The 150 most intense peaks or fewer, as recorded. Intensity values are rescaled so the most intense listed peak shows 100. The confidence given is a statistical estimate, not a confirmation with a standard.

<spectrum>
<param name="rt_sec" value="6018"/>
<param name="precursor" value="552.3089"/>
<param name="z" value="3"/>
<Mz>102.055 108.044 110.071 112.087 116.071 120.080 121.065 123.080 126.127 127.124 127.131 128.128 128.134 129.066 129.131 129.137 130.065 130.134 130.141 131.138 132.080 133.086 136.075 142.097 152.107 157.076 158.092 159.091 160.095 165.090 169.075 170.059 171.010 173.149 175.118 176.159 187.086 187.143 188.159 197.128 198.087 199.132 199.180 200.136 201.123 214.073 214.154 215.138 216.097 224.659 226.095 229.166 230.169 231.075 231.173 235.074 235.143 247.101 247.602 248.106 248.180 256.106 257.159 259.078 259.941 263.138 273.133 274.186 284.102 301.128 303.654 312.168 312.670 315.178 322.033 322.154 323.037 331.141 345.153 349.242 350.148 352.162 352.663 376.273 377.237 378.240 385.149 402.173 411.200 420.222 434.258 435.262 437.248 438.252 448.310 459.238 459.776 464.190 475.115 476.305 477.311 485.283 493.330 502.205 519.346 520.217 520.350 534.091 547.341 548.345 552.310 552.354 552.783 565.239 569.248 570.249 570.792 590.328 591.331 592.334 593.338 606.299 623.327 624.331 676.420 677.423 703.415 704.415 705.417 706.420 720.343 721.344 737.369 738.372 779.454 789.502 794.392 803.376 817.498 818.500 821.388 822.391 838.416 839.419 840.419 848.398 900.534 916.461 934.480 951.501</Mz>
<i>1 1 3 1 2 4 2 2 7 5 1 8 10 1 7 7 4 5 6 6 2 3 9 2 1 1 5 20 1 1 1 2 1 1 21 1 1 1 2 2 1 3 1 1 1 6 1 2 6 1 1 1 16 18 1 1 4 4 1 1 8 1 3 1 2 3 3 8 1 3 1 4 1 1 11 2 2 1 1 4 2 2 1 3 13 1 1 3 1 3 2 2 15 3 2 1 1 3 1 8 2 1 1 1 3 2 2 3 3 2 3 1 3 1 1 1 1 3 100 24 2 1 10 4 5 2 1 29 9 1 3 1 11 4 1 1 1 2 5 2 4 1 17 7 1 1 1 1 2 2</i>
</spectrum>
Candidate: [+229.1629]-FVDILTNWYVR [very strong]
Calculated monoisotopic mass: 1653.9082 Da | Precursor mass error: -2.0 ppm | Order taken from the database: none
Matched peaks: 591.33 [b3+] | 704.42 [b4+] | 592.33 [b3+ isotope] | 175.12 [y1+] | 159.09 [immonium W] | 838.42 [y6+] | 230.17 [intact tag] | 437.25 [y3+] | 377.24 [b1+] | 737.37 [y5+] | 128.13 [reporter ion] | 623.33 [y4+] | 705.42 [b4+ isotope] | 136.08 [immonium Y] | 476.31 [b2+] | 128.13 [reporter ion] | 274.19 [y2+] | 126.13 [reporter ion] | 839.42 [y6+ isotope] | 129.13 [reporter ion] | 129.14 [reporter ion] | 216.10 [TN internal] | 130.14 [reporter ion] | 131.14 [reporter ion] | 817.50 [b5+] | 127.12 [reporter ion] | 130.13 [reporter ion] | 158.09 [y1-NH3+] | 676.42 [a4+] | 312.17 [y4++] | 235.14 [YV-CO internal] | 738.37 [y5+ isotope] | 349.24 [a1+] | 120.08 [immonium F] | 821.39 [y6-NH3+] | 624.33 [y4+ isotope] | 301.13 [NW internal] | 257.16 [y2-NH3+] | 273.13 [NW-CO internal] | 438.25 [y3+ isotope] | 552.31 [parent+++] | 263.14 [YV internal] | 720.34 [y5-NH3+] | 402.17 [TNW internal] | 420.22 [y3-NH3+] | 464.19 [NWY internal] | 448.31 [a2+] | 818.50 [b5+ isotope] | 951.50 [y7+] | 350.15 [WY internal] | 593.34 [b3+ 2nd isotope] | 322.15 [WY-CO internal] | 934.48 [y7-NH3+] | 677.42 [a4+ isotope] | 477.31 [b2+ isotope] | 197.13 [LT-H2O internal] | 215.14 [LT internal] | 187.14 [LT-CO internal] | 303.65 [y4-NH3++] | 721.34 [y5-NH3+ isotope] | 312.67 [y4++ isotope] | 160.10 [immonium W isotope] | 706.42 [b4+ 2nd isotope] | 112.09 [immonium R-NH3] | 900.53 [b6-H2O+] | 378.24 [b1+ isotope] | 231.17 [intact tag isotope] | 127.13 [reporter ion] | 822.39 [y6-NH3+ isotope] | 789.50 [a5+] | 411.20 [y6-NH3++] | 840.42 [y6+ 2nd isotope] | 198.09 [TN-H2O internal] | 606.30 [y4-NH3+] | 565.24 [TNWY internal]

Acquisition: Material from Mus musculus was analysed. Recorded for this sample: material: CD4+ T cell blasts; extract: streptavidin affinity purification; mixed: p110δ-AviTag vs control pull-down, unstimulated vs TCR-stimulated. The digesting enzyme was trypsin. MS instrument: Q Exactive Plus | fragmentation: HCD.